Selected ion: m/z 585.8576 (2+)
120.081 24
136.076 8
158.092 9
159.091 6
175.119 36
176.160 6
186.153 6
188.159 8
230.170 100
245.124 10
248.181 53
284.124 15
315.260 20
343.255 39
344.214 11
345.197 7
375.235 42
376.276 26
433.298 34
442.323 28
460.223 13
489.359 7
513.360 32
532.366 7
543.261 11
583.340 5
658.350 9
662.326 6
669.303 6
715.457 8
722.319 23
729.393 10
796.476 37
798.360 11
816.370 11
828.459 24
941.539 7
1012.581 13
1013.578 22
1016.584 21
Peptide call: (tmt)-LVAPADLSR - 98%
Elemental formula: C49[13C]4H92N13[15N]O15
Precursor mass error: +3.0 ppm
Explained intensity: 53%
Cleavages seen: 5 of 8
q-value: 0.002
From protein: Protein capicua homolog (CIC, Q96RK0)
Location: 583-591
Taxon: Homo sapiens
Observed mass: 1169.701 Da
Marked peaks:
120.081 24 ?
136.076 8 ?
158.092 9 y1-NH3
159.091 6 ?
175.119 36 y1
176.160 6 ?
186.153 6 ?
188.159 8 ?
230.170 100 whole tag
245.124 10 y2-NH3
248.181 53 ?
284.124 15 internal PAD
315.260 20 a1
343.255 39 b1
344.214 11 ?
345.197 7 ?
375.235 42 y3
376.276 26 ?
433.298 34 ?
442.323 28 b2
460.223 13 ?
489.359 7 ?
513.360 32 b3
532.366 7 ?
543.261 11 ?
583.340 5 ?
658.350 9 y6
662.326 6 ?
669.303 6 ?
715.457 8 ?
722.319 23 ?
729.393 10 y7
796.476 37 b6
798.360 11 ?
816.370 11 ?
828.459 24 y8
941.539 7 ?
1012.581 13 ?
1013.578 22 ?
1016.584 21 ?

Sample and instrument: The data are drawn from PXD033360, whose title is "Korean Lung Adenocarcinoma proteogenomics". Sampled organism(s): Homo sapiens. Sample conditions: material: lung tissue; clinical group: never-smoker lung adenocarcinoma without EGFR or ALK alteration; extract: tryptic peptides, high-pH reversed-phase fraction, global proteome; fraction: 7. Peptides were generated by digestion with trypsin. Acquisition details: instrument Q Exactive, fragmentation HCD.